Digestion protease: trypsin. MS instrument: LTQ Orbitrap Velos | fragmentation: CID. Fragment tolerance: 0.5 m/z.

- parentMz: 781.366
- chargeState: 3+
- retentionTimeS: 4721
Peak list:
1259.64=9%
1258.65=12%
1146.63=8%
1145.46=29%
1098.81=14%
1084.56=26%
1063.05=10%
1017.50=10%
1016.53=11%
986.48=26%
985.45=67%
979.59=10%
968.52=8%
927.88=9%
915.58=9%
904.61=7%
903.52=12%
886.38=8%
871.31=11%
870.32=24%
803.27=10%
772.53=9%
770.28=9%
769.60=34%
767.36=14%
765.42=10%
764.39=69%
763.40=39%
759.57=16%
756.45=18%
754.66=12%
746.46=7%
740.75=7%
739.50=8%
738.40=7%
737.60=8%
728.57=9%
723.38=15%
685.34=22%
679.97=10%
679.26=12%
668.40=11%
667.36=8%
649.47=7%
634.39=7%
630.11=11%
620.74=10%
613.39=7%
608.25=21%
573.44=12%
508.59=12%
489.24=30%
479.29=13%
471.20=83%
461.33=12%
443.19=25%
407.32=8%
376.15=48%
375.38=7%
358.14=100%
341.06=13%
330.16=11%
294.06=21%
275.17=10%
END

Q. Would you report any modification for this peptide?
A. Yes: oxidation on M19.

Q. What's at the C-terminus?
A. K, that is, lysine.

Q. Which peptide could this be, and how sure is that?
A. QGDAAEIAFIELVDFDENM(ox)AK
How sure: very strong, 99%

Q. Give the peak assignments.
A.
443.19,b5
461.33,y4-H2O
479.29,y4
573.44,b11 2+
608.25,y5
630.11,b12 2+
667.36,b7-H2O
668.40,b7-NH3
679.26,b13 2+
685.34,b7
723.38,y6
756.45,b8
870.32,y7
871.31,y7 13C
903.52,b9
904.61,b9 13C
968.52,y8-NH3
985.45,y8
986.48,y8 13C
1016.53,b10
1063.05,b19 2+
1084.56,y9
1098.81,b20 2+ or y20-H2O 2+
1145.46,b11
1146.63,b11 13C
1258.65,b12
1259.64,b12 13C

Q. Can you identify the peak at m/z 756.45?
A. m/z 756.45 represents b8, namely the first 8 residues (QGDAAEIA), charge 1+.

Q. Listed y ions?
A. y4, y5, y6, y7, y8 and y9.